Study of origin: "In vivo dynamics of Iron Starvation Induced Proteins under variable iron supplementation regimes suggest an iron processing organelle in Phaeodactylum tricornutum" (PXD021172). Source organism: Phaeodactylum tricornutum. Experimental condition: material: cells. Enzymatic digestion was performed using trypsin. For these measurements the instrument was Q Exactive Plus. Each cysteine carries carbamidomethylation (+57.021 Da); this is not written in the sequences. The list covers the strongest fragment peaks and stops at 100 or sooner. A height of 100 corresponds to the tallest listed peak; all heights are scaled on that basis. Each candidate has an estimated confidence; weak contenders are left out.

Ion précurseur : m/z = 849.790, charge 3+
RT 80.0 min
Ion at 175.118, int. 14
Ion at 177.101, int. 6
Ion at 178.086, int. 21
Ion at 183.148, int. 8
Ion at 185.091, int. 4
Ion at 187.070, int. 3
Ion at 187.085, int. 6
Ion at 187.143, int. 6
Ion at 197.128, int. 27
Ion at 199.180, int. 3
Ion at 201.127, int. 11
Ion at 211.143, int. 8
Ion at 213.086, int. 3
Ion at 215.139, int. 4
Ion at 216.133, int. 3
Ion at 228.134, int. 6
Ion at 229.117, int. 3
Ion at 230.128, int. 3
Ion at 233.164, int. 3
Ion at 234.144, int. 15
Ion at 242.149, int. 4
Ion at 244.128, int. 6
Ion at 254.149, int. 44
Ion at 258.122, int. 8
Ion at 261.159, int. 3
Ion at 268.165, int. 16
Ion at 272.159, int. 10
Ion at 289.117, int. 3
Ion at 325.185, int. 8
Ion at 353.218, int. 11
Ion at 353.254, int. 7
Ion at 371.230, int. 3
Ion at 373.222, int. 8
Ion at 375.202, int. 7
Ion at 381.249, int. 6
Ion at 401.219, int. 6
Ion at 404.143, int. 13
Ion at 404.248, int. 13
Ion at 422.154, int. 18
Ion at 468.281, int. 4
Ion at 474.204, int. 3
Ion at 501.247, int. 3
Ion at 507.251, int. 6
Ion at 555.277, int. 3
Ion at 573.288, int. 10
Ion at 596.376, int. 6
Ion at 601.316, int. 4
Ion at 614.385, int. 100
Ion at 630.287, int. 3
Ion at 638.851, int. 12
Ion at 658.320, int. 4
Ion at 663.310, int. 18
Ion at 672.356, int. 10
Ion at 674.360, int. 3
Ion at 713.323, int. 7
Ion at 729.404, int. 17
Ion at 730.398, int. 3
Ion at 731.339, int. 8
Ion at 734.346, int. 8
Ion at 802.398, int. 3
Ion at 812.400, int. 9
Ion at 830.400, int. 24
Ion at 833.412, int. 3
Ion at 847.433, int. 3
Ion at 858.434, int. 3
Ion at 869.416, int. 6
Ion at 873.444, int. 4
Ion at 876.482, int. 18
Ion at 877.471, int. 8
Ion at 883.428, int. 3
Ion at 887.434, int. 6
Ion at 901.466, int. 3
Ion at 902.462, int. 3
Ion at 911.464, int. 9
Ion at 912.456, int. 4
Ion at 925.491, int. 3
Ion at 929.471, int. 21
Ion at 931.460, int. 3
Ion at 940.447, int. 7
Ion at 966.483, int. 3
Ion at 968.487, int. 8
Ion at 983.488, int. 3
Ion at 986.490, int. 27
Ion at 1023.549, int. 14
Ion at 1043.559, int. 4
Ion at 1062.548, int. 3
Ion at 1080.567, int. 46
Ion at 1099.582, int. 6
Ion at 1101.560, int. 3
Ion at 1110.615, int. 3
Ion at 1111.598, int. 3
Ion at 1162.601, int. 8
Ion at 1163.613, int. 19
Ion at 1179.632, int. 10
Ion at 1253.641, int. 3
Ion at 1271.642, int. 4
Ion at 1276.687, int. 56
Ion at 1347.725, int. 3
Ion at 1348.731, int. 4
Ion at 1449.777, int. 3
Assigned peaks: {"183.148": "internal PL-28", "185.091": "internal DP-28", "187.143": "internal IT-28", "197.128": "internal PV", "211.143": "internal PL", "213.086": "internal DP", "215.139": "internal IT", "216.133": "y2-18", "230.128": "a2", "234.144": "y2", "244.128": "internal KD", "254.149": "internal PVG", "258.122": "b2", "268.165": "internal APV", "272.159": "internal GIT", "325.185": "internal APVG", "371.230": "internal VGIT", "381.249": "internal PLGL", "401.219": "internal PVGF", "404.248": "y4", "468.281": "internal PLGLS", "501.247": "b4", "596.376": "y6-18", "614.385": "y6", "630.287": "b5", "638.851": "y12(2+)", "663.310": "internal PVGFFD", "674.360": "y13(2+)", "713.323": "b6-18", "729.404": "y7", "731.339": "b6", "812.400": "b7-18", "830.400": "b7", "876.482": "y8", "901.466": "b17-17(2+)", "911.464": "b8-18", "912.456": "b8-17", "929.471": "b8", "968.487": "b9-18", "986.490": "b9", "1023.549": "y9", "1062.548": "y10-18", "1080.567": "y10", "1099.582": "b10", "1162.601": "y11-17", "1179.632": "y11", "1253.641": "b12-18", "1271.642": "b12", "1276.687": "y12", "1347.725": "y13", "1348.731": "y13 M+1", "1449.777": "b14-18"}
Peptide call: AWKDETVVGITAPVGFFDPLGLSK
Conf.: 99%
PTMs: none; Chemical formula: C120H183N27O34; Explained intensity: 69%; Cleavages seen: 18 of 23; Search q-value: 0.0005; Source protein: Protein fucoxanthin chlorophyll a/c protein (PTTT1_LOCUS2598, A0A8J9T4S5); Location: 31-54; Protein's organism: Phaeodactylum tricornutum; Observed mass: 2546.348 Da